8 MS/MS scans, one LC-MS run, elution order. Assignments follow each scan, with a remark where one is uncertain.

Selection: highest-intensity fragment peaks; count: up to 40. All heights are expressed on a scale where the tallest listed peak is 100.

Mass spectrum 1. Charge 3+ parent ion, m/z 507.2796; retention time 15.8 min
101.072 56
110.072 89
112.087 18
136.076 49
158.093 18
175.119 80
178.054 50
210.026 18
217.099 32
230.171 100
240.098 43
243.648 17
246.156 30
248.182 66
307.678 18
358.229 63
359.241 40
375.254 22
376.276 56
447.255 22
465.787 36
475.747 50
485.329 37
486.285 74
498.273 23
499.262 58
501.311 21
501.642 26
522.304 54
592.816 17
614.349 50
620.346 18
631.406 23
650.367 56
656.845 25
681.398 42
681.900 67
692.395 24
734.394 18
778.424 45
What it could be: {"[+229.1629]-QQQQQQYLAR": 0.99}
PTMs: a TMT 6/10/11-plex tag on the N-terminus | Formula: C62[13C]4H107N20[15N]O20 | Calculated monoisotopic mass: 1518.8106 Da | Intensity explained: 44% | Residues the ladder does not order: none
Fragment annotation: 101.072 Q immonium, 112.087 R-NH3 immonium, 136.076 Y immonium, 158.093 y(1)-NH3, 175.119 y(1), 230.171 whole tag, 246.156 y(2), 358.229 b(1), 359.241 y(3), 486.285 b(2), 522.304 y(4), 614.349 b(3), 650.367 y(5), 778.424 y(6)

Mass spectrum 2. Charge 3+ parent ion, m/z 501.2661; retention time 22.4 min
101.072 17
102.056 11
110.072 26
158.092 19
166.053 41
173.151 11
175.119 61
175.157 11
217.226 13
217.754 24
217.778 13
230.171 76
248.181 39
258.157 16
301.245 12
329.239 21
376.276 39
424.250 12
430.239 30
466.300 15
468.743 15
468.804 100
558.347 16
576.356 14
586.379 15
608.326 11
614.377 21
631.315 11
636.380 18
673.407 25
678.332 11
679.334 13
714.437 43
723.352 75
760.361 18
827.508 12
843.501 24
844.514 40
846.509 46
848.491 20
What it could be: {"[+229.1629]-GVDLQESNPASR": 0.90}
PTMs: a TMT 6/10/11-plex tag on the N-terminus | Formula: C59[13C]4H105N18[15N]O23 | Calculated monoisotopic mass: 1500.7735 Da | Intensity explained: 26% | Residues the ladder does not order: G1-L4, S7-N8, P9-S11
Fragment annotation: 101.072 Q immonium, 102.056 E immonium, 158.092 y(1)-NH3, 175.119 y(1), 230.171 whole tag, 430.239 y(4), 586.379 a(4), 614.377 b(4), 631.315 y(6), 760.361 y(7)

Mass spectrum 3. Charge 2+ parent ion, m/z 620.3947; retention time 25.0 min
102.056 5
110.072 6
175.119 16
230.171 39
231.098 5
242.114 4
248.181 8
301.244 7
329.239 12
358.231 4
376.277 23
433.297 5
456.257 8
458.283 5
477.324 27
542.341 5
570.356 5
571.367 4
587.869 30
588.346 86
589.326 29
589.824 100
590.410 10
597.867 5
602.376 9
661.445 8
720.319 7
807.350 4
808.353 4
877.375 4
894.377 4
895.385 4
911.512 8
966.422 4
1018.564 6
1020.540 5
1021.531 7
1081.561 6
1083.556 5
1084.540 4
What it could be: {"[+229.1629]-VELVHGK[+229.1629]": 0.90}
PTMs: a TMT 6/10/11-plex tag on the N-terminus and a TMT 6/10/11-plex tag on K7 | Formula: C51[13C]8H100N12[15N]2O14 | Calculated monoisotopic mass: 1238.7753 Da | Intensity explained: 21% | Source protein: Cytoskeleton-associated protein 5 (Ckap5, A0A8I6ALB1) | Residues the ladder does not order: none
Fragment annotation: 102.056 E immonium, 110.072 H immonium, 230.171 whole tag, 301.244 a(1), 329.239 b(1), 376.277 y(1), 433.297 y(2), 458.283 b(2), 570.356 y(3), 571.367 b(3)
Probably mixed in: [+229.1629]-QC[+57.0215]SDSSATEALTK[+229.1629], charge 3, m/z 619.32; its peaks: 477.324 y(2), 590.410 y(3), 661.445 y(4), 720.319 b(4), 807.350 b(5)

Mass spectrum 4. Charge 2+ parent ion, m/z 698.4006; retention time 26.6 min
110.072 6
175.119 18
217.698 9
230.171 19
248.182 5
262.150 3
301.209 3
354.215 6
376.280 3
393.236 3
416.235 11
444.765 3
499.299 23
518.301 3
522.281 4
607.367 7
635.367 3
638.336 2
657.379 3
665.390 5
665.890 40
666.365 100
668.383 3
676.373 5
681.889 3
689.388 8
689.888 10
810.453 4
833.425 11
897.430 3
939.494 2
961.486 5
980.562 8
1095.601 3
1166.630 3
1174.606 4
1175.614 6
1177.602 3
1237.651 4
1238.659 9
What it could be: {"[+229.1629]-ADGLALGGSHLR": 0.90}
PTMs: a TMT 6/10/11-plex tag on the N-terminus | Formula: C57[13C]4H103N18[15N]O18 | Calculated monoisotopic mass: 1394.7833 Da | Intensity explained: 25% | Residues the ladder does not order: G3-L4, L6-L11
Fragment annotation: 110.072 H immonium, 175.119 y(1), 230.171 whole tag, 301.209 b(1), 416.235 b(2), 657.379 b(5), 689.388 p-H2O++, 689.888 p-NH3++, 810.453 y(8), 980.562 y(10), 1095.601 y(11)

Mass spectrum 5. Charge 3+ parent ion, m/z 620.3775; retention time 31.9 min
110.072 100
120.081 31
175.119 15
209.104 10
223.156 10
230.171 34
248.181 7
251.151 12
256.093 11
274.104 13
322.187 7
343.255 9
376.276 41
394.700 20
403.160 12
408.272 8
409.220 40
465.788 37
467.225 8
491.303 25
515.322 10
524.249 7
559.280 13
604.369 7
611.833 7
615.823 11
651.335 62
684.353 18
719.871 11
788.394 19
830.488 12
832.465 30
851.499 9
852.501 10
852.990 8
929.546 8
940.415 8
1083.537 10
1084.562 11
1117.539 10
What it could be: {"[+229.1629]-LK[+229.1629]DDVPEEVK[+229.1629]": 0.99}
PTMs: a TMT 6/10/11-plex tag on the N-terminus, a TMT 6/10/11-plex tag on K2 and a TMT 6/10/11-plex tag on K10 | Formula: C75[13C]12H146N15[15N]3O25 | Calculated monoisotopic mass: 1858.1020 Da | Intensity explained: 22% | Source protein: Mitochondrial tRNA methylthiotransferase CDK5RAP1 (Cdk5rap1, Q9JLH6) | Residues the ladder does not order: K2-D3, P6-V9
Fragment annotation: 230.171 whole tag, 343.255 b(1), 376.276 y(1), 408.272 b(3)++, 465.788 b(4)++, 515.322 b(5)++, 830.488 y(5), 929.546 y(6)

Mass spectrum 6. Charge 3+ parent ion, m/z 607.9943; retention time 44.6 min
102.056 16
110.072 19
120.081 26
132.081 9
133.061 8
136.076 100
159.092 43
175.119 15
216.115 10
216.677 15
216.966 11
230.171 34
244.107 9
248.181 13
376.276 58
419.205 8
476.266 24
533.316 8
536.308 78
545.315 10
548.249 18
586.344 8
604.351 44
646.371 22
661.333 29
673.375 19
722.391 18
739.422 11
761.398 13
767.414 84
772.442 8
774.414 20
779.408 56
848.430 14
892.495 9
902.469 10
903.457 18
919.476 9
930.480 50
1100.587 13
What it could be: {"[+229.1629]-TTTAYYIGWC[+57.0215]K[+229.1629]": 0.99}
PTMs: a TMT 6/10/11-plex tag on the N-terminus, carbamidomethylation on C10 and a TMT 6/10/11-plex tag on K11 | Formula: C79[13C]8H130N16[15N]2O22S | Calculated monoisotopic mass: 1820.9537 Da | Intensity explained: 66% | Residues the ladder does not order: T1-T3
Fragment annotation: 136.076 Y immonium, 159.092 W immonium, 216.115 internal-GW-CO, 230.171 whole tag, 244.107 internal-GW, 376.276 y(1), 533.316 b(3), 536.308 y(2), 586.344 b(4)-H2O, 604.351 b(4), 722.391 y(3), 739.422 a(5), 761.398 y(4)-H2O, 767.414 b(5), 779.408 y(4), 892.495 y(5), 930.480 b(6), 1100.587 b(8)

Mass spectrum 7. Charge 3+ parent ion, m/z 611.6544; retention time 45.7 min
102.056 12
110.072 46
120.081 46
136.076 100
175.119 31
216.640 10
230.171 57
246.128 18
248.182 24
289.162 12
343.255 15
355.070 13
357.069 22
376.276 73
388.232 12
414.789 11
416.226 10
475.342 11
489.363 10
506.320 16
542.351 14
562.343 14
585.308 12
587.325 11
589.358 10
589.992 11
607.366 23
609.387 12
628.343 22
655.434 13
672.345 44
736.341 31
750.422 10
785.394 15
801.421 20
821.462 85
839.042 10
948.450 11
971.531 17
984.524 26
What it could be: {"[+229.1629]-LYTVDYLSNM[+15.9949]VGGR": 0.99}
PTMs: a TMT 6/10/11-plex tag on the N-terminus and oxidation on M10 | Formula: C78[13C]4H130N19[15N]O25S | Calculated monoisotopic mass: 1831.9341 Da | Intensity explained: 49% | Source protein: Bleomycin hydrolase (Blmh, P70645) | Residues the ladder does not order: V4-D5, S8-M10
Fragment annotation: 136.076 Y immonium, 175.119 y(1), 230.171 whole tag, 289.162 y(3), 343.255 b(1), 388.232 y(4), 506.320 b(2), 585.308 y(6)-CH4SO, 589.358 b(3)-H2O, 607.366 b(3), 672.345 y(7)-CH4SO, 736.341 y(7), 821.462 b(5), 984.524 b(6)

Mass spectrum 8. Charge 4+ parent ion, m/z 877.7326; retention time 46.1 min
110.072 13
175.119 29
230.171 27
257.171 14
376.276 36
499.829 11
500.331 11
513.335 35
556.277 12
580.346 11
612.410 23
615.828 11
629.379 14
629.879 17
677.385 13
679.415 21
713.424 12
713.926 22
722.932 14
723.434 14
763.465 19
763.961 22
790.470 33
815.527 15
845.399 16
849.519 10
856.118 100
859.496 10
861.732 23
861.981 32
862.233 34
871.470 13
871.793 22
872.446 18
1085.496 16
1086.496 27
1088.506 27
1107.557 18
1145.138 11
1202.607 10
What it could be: {"[+229.1629]-EVFSTQADLSGITGDK[+229.1629]DLM[+15.9949]VSQVVHK[+229.1629]": 0.60}
Fragment annotation: 110.072 H immonium, 230.171 whole tag, 257.171 y(2)++, 376.276 y(1), 513.335 y(2), 612.410 y(3), 861.732 p-CH4SO++++, 861.981 p-CH4SO++++ isotope, 862.233 p-CH4SO++++ 2nd isotope, 1107.557 b(8)

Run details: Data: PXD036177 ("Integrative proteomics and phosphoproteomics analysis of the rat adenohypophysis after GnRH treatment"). Sample: Rattus norvegicus. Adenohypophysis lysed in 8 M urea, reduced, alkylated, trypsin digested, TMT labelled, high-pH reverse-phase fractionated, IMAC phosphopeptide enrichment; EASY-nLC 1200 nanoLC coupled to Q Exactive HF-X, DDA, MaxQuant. Experimental condition: material: adenohypophysis; multiplexed conditions: negative control and GnRH (gonadorelin) treated. Enzyme: trypsin. How were the ions fragmented? By HCD.